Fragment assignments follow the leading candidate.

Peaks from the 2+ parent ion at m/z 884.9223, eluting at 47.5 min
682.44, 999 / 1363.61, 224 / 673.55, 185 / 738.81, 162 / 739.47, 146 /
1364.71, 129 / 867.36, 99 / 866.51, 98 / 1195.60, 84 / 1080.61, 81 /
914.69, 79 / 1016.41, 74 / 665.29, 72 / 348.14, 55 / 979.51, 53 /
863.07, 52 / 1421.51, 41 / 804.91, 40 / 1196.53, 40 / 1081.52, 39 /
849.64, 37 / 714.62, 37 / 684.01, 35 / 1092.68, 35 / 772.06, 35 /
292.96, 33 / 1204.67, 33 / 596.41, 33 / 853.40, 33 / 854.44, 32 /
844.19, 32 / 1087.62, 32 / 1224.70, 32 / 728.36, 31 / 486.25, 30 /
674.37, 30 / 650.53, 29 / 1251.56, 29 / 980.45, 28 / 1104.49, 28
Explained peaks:
348.14 y3+
665.29 y6+
979.51 y9+
1080.61 y10+
1195.60 y11+
1363.61 y13+
682.44 y13++
738.81 y14++
292.96 b2+
1104.49 b10+
1251.56 b11+
1421.51 b13+
673.55 y13-H2O++
1087.62 b10-NH3+
980.45 y9+ isotope
1081.52 y10+ isotope
1196.53 y11+ isotope
1364.71 y13+ isotope
Proposed sequence: EYLPADTNSLM(+15.99)AVSNK (prob. 0.99)
Modified residues: oxidation on M11
Chemical formula: C75H121N19O28S
Mass error: -2.8 ppm
Share of listed intensity explained: 68%
Backbone bonds with an ion: 8 of 15
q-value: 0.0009
Order not shown by the fragments: E1-Y2, P4-A5, N8-L10, A12-V13, S14-K16

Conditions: The protein sample was treated with trypsin for digestion. Instrument: LTQ Orbitrap Velos, CID. Fragment masses are of low resolution, good to about 0.5 m/z.